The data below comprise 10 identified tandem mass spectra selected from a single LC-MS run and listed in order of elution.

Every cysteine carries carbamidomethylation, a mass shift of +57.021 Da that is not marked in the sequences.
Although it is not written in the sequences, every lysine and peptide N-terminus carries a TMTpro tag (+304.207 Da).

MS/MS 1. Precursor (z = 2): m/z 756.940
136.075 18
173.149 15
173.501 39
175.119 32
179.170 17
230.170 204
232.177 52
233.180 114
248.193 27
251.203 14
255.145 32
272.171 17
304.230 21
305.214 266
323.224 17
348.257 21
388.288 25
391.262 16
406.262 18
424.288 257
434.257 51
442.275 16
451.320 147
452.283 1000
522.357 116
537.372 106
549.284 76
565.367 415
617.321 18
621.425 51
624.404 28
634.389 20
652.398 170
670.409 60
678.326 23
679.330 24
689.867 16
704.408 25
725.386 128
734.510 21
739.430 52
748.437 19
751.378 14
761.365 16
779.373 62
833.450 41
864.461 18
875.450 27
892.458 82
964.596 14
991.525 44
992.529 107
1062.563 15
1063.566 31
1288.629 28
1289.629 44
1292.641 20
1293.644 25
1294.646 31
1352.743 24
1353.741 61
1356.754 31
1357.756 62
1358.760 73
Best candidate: EDETLVAK - high, 99%
Interpreted peaks:
* 305.214 = whole tag
* 406.262 = a1
* 434.257 = b1
* 451.320 = y1
* 522.357 = y2
* 549.284 = b2
* 621.425 = y3
* 678.326 = b3
* 734.510 = y4
* 751.378 = a4
* 761.365 = b4-18
* 779.373 = b4
* 864.461 = a5
* 892.458 = b5
* 964.596 = y6
* 991.525 = b6
* 1062.563 = b7

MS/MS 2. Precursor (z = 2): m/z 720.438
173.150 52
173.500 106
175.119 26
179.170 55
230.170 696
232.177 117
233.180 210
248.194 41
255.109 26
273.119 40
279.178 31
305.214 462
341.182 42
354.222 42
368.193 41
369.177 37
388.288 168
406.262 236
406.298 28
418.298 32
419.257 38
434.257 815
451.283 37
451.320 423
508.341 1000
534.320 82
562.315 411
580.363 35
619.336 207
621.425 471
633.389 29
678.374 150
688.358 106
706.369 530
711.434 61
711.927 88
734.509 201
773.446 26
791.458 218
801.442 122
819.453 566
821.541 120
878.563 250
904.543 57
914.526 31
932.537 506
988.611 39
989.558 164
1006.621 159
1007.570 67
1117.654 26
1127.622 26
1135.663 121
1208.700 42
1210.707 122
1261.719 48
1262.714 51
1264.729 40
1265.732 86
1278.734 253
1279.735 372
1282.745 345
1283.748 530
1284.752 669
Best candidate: EQGSLLGK - high, 99%
Interpreted peaks:
* 255.109 = QGS-18 internal
* 273.119 = QGS internal
* 305.214 = whole tag
* 406.262 = a1
* 434.257 = b1
* 451.320 = y1
* 508.341 = y2
* 534.320 = a2
* 562.315 = b2
* 619.336 = b3
* 621.425 = y3
* 678.374 = a4
* 688.358 = b4-18
* 706.369 = b4
* 711.434 = p-18^2+
* 711.927 = p-17^2+
* 734.509 = y4
* 791.458 = a5
* 801.442 = b5-18
* 819.453 = b5
* 821.541 = y5
* 878.563 = y6
* 904.543 = a6
* 914.526 = b6-18
* 932.537 = b6
* 988.611 = y7-18
* 989.558 = b7
* 1006.621 = y7

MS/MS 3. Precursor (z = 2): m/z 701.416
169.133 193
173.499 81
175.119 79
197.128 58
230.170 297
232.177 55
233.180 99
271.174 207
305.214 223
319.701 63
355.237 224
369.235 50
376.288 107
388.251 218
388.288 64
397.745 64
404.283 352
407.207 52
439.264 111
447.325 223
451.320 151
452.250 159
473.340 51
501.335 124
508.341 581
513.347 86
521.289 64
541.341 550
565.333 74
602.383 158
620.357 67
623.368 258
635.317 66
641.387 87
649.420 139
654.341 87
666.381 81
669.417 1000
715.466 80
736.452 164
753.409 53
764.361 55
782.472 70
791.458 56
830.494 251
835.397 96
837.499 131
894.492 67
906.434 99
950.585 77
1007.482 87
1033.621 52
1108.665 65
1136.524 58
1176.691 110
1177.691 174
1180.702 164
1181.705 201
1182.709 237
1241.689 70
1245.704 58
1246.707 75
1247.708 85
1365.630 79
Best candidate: M(+15.99)ITIDGK - high, 99%
Interpreted peaks:
* 305.214 = whole tag
* 451.320 = y1
* 452.250 = b1
* 501.335 = b2-64
* 508.341 = y2
* 565.333 = b2
* 602.383 = b3-64
* 623.368 = y3
* 666.381 = b3
* 669.417 = p-64^2+
* 715.466 = b4-64
* 736.452 = y4
* 830.494 = b5-64
* 837.499 = y5
* 894.492 = b5
* 950.585 = y6

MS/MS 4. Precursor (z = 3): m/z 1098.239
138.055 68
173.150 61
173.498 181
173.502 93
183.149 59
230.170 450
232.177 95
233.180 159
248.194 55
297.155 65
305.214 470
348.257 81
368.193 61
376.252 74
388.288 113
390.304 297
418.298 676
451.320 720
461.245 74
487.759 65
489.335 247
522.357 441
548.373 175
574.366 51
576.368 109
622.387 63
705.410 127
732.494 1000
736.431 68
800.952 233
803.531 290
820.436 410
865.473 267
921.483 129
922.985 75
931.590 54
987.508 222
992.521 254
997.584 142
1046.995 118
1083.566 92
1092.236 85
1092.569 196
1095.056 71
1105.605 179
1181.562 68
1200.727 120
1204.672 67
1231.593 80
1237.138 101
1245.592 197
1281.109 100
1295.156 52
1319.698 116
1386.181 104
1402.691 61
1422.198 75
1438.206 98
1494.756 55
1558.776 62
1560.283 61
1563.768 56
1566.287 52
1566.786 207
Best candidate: LASEDTALVDEDEERDTPAQAPLAK - high, 99%
Interpreted peaks:
* 297.155 = PAQ internal
* 305.214 = whole tag
* 368.193 = PAQA internal
* 390.304 = a1
* 418.298 = b1
* 451.320 = y1
* 489.335 = b2
* 522.357 = y2
* 548.373 = a3
* 576.368 = b3
* 705.410 = b4
* 732.494 = y4
* 736.431 = y11^2+
* 800.952 = y12^2+
* 803.531 = y5
* 820.436 = b5
* 865.473 = y13^2+
* 921.483 = b6
* 922.985 = y14^2+
* 931.590 = y6
* 987.508 = y15^2+
* 992.521 = b7
* 1046.995 = b16^2+
* 1092.236 = p-18^3+
* 1092.569 = p-17^3+
* 1105.605 = b8
* 1181.562 = b19^2+
* 1200.727 = y9
* 1204.672 = b9
* 1237.138 = y20^2+
* 1245.592 = b20^2+
* 1281.109 = b21^2+
* 1319.698 = b10
* 1386.181 = b23^2+
* 1402.691 = y23^2+
* 1438.206 = y24^2+
* 1563.768 = b12

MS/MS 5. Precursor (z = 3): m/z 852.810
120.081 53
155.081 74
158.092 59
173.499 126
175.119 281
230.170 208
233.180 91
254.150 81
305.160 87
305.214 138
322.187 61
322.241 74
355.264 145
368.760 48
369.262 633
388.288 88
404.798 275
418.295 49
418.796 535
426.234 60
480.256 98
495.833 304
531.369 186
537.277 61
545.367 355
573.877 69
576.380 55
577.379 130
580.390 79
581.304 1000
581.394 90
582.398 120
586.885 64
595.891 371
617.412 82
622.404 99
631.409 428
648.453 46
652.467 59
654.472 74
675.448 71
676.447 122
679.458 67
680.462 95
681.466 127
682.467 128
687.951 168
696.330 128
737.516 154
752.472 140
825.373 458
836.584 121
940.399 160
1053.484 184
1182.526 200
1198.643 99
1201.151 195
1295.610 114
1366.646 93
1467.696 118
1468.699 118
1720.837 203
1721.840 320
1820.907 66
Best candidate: KVPGVTAIELDEDTGTFR - high, 99%
Interpreted peaks:
* 120.081 = imm(F)
* 155.081 = PG internal
* 158.092 = y1-17
* 175.119 = y1
* 254.150 = VPG internal
* 305.160 = y2-17
* 305.214 = whole tag
* 322.187 = y2
* 369.262 = b1^2+
* 418.796 = b2^2+
* 426.234 = PGVTA internal
* 480.256 = y4
* 495.833 = b4^2+
* 545.367 = b5^2+
* 581.304 = y5
* 586.885 = b6-18^2+
* 595.891 = b6^2+
* 622.404 = b7-18^2+
* 631.409 = b7^2+
* 687.951 = b8^2+
* 696.330 = y6
* 737.516 = b1
* 752.472 = b9^2+
* 825.373 = y7
* 836.584 = b2
* 940.399 = y8
* 1053.484 = y9
* 1182.526 = y10
* 1295.610 = y11
* 1366.646 = y12
* 1467.696 = y13
* 1468.699 = y13 isotope
* 1720.837 = y16
* 1721.840 = y16 isotope

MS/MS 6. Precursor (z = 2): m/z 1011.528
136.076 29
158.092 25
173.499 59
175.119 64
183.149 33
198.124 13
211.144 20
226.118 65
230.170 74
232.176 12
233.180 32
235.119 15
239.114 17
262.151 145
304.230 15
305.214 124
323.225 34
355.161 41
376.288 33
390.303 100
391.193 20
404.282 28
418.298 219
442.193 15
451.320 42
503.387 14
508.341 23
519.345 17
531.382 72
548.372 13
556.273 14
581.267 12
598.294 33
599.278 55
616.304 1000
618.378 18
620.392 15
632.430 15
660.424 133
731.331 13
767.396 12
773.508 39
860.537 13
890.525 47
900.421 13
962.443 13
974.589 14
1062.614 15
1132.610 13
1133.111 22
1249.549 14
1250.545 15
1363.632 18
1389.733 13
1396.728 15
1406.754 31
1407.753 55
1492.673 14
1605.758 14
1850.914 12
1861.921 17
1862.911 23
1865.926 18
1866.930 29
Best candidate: LLELSNSMVDPQESR - high, 99%
Interpreted peaks:
* 158.092 = y1-17
* 175.119 = y1
* 198.124 = PQ-28 internal
* 226.118 = PQ internal
* 262.151 = y2
* 305.214 = whole tag
* 355.161 = PQE internal
* 390.303 = a1
* 391.193 = y3
* 418.298 = b1
* 442.193 = PQES internal
* 503.387 = a2
* 531.382 = b2
* 598.294 = y5-18
* 599.278 = y5-17
* 616.304 = y5
* 632.430 = a3
* 660.424 = b3
* 731.331 = y6
* 773.508 = b4
* 860.537 = b5
* 974.589 = b6
* 1249.549 = y11
* 1250.545 = y11 isotope
* 1389.733 = b10-17
* 1406.754 = b10

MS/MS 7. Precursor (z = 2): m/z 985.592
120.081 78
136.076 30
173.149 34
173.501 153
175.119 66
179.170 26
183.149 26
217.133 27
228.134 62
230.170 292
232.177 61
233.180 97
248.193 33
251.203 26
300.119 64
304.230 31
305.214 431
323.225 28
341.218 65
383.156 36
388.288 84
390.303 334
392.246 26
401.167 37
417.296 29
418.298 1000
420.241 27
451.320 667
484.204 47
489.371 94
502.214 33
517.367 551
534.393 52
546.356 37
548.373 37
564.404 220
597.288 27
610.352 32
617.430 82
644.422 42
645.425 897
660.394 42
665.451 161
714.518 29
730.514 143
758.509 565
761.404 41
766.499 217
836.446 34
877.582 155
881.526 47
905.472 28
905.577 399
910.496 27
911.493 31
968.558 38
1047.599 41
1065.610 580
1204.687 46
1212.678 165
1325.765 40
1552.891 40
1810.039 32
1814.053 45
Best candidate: LVQLFPSDTTLK - high, 99%
Interpreted peaks:
* 120.081 = imm(F)
* 228.134 = VQ internal
* 300.119 = PSD internal
* 305.214 = whole tag
* 341.218 = VQL internal
* 390.303 = a1
* 401.167 = PSDT internal
* 418.298 = b1
* 451.320 = y1
* 489.371 = a2
* 502.214 = PSDTT internal
* 517.367 = b2
* 564.404 = y2
* 617.430 = a3
* 645.425 = b3
* 665.451 = y3
* 730.514 = a4
* 758.509 = b4
* 766.499 = y4
* 877.582 = a5
* 881.526 = y5
* 905.577 = b5
* 968.558 = y6
* 1047.599 = y7-18
* 1065.610 = y7
* 1204.687 = b8
* 1212.678 = y8
* 1325.765 = y9
* 1552.891 = y11

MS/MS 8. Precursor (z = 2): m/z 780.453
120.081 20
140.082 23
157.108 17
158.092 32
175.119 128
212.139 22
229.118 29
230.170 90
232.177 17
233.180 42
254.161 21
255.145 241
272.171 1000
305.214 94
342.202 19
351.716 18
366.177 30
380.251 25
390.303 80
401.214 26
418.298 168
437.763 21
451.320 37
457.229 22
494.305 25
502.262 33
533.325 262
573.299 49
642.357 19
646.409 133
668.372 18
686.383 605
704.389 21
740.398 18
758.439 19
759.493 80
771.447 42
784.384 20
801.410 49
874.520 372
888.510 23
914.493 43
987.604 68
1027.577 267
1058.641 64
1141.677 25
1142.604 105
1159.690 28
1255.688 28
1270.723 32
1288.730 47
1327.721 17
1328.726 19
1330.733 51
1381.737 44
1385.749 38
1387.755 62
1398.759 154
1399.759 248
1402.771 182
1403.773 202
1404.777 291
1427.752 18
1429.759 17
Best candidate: LDLLDLATEPR - high, 99%
Interpreted peaks:
* 157.108 = y1-18
* 158.092 = y1-17
* 175.119 = y1
* 229.118 = DL internal
* 254.161 = y2-18
* 255.145 = y2-17
* 272.171 = y2
* 305.214 = whole tag
* 342.202 = DLL internal
* 390.303 = a1
* 401.214 = y3
* 418.298 = b1
* 457.229 = DLLD internal
* 502.262 = y4
* 533.325 = b2
* 573.299 = y5
* 646.409 = b3
* 668.372 = y6-18
* 686.383 = y6
* 759.493 = b4
* 771.447 = p-18^2+
* 784.384 = y7-17
* 801.410 = y7
* 874.520 = b5
* 914.493 = y8
* 987.604 = b6
* 1027.577 = y9
* 1058.641 = b7
* 1141.677 = b8-18
* 1142.604 = y10
* 1159.690 = b8
* 1270.723 = b9-18
* 1288.730 = b9

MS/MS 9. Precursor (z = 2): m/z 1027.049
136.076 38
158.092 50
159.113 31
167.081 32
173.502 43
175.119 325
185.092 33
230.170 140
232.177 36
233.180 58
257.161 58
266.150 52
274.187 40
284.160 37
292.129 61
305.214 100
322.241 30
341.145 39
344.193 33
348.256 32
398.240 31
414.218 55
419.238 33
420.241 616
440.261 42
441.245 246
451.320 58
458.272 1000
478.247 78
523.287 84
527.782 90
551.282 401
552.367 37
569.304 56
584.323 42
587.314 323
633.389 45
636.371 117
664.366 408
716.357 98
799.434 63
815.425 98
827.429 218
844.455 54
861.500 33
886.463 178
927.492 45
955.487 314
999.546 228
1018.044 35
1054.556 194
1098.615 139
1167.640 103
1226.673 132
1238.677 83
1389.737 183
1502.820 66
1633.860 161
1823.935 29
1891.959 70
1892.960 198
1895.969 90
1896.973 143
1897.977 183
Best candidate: DMLYQVLAVEEPSVR - high, 99%
Interpreted peaks:
* 136.076 = imm(Y)
* 158.092 = y1-17
* 167.081 = PS-18 internal
* 175.119 = y1
* 185.092 = PS internal
* 257.161 = y2-17
* 266.150 = PSV-18 internal
* 274.187 = y2
* 284.160 = PSV internal
* 292.129 = YQ internal
* 305.214 = whole tag
* 344.193 = y3-17
* 420.241 = b1
* 440.261 = y4-18
* 441.245 = y4-17
* 458.272 = y4
* 523.287 = a2
* 551.282 = b2
* 569.304 = y5-18
* 587.314 = y5
* 636.371 = a3
* 664.366 = b3
* 716.357 = y6
* 799.434 = a4
* 815.425 = y7
* 827.429 = b4
* 886.463 = y8
* 927.492 = a5
* 955.487 = b5
* 999.546 = y9
* 1018.044 = p-18^2+
* 1054.556 = b6
* 1098.615 = y10
* 1167.640 = b7
* 1226.673 = y11
* 1238.677 = b8
* 1389.737 = y12
* 1502.820 = y13
* 1633.860 = y14

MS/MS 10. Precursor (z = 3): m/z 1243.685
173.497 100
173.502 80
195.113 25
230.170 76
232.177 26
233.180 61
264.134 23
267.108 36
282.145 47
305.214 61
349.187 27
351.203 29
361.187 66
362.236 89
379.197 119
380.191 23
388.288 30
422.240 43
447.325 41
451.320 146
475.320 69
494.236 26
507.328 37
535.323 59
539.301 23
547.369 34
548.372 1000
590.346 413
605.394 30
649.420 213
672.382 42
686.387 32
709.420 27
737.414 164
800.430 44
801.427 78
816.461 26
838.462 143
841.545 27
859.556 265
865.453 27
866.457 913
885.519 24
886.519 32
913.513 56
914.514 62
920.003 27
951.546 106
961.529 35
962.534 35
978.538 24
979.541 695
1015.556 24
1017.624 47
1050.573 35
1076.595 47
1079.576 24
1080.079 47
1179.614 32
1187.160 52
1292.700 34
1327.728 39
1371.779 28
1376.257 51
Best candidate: GLDFEIPPPSPPLNLHELSGPAEGTPLTPK - fairly high, 90%
Interpreted peaks:
* 195.113 = PP internal
* 264.134 = PPS-18 internal
* 267.108 = HE internal
* 282.145 = PPS internal
* 305.214 = whole tag
* 362.236 = b1
* 379.197 = PPPS internal
* 380.191 = LHE internal
* 422.240 = PPLN internal
* 447.325 = a2
* 451.320 = y1
* 475.320 = b2
* 494.236 = NLHE internal
* 535.323 = PPLNL internal
* 548.372 = y2
* 590.346 = b3
* 649.420 = y3
* 672.382 = PPLNLH internal
* 686.387 = y11^2+
* 709.420 = a4
* 737.414 = b4
* 838.462 = a5
* 841.545 = y5-18
* 859.556 = y5
* 866.457 = b5
* 951.546 = a6
* 961.529 = b6-18
* 962.534 = b6-18 isotope
* 979.541 = b6
* 1017.624 = y7
* 1076.595 = b7
* 1079.576 = b17^2+
* 1080.079 = b17^2+ isotope
* 1371.779 = y11

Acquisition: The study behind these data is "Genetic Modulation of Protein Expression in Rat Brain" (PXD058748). The sample was sourced from Rattus norvegicus. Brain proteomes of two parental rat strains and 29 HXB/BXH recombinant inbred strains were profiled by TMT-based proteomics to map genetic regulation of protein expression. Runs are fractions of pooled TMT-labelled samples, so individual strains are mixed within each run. The proteins underwent trypsin digestion. MS instrument: Orbitrap Fusion | fragmentation: HCD.